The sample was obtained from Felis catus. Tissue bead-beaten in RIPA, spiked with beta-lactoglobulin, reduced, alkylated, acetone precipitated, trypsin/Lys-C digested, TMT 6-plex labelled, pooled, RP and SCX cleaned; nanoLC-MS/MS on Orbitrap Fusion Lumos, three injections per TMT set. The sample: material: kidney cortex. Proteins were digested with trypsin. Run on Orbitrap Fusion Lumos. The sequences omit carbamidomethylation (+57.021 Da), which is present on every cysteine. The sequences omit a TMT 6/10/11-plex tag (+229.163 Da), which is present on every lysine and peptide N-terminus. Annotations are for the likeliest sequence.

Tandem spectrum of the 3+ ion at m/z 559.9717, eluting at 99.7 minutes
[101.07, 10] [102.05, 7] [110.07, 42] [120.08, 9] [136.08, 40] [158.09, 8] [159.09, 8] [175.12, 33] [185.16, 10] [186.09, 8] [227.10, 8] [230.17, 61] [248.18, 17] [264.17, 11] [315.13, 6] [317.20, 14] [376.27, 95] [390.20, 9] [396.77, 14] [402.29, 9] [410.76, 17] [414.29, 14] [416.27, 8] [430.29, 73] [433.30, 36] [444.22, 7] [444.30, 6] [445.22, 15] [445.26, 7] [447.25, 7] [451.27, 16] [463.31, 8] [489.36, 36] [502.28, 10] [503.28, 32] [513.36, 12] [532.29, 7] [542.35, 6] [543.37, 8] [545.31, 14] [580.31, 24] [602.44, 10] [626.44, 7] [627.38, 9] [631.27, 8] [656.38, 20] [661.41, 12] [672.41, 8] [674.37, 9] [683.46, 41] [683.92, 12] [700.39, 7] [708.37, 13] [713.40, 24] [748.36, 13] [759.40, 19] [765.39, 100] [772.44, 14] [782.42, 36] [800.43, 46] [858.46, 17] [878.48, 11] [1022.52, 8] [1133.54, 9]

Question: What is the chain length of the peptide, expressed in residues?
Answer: Number of residues: 13.

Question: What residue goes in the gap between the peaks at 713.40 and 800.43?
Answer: Spacing 87.03 -> serine (S), residue mass 87.03.

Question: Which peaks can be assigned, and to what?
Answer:
101.07  immonium Q
102.05  immonium E
136.08  immonium Y
158.09  y1-NH3
175.12  y1
186.09  internal-GQ
227.10  internal-PE
230.17  cleaved tag
315.13  internal-GQE
317.20  b1
402.29  a2
430.29  b2
451.27  y3
580.31  y4
656.38  b4
708.37  y5
713.40  b5
748.36  y6-NH3
765.39  y6
772.44  a6
782.42  b6-H2O
800.43  b6
878.48  y7
1022.52  y9

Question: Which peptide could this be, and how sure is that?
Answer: {"SLPEGSLGQEYLR": "99%"}

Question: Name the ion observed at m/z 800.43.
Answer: At m/z 800.43 the ion is b6, which denotes the first 6 residues (SLPEGS), charge 1+.

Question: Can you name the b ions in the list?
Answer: b1, b2, b4, b5 and b6.

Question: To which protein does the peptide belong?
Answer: Ubiquinone biosynthesis protein COQ4 homolog, mitochondrial (COQ4, A0ABI7YN99), residues 117 to 129.

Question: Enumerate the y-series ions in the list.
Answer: y1, y3, y4, y5, y6, y7 and y9.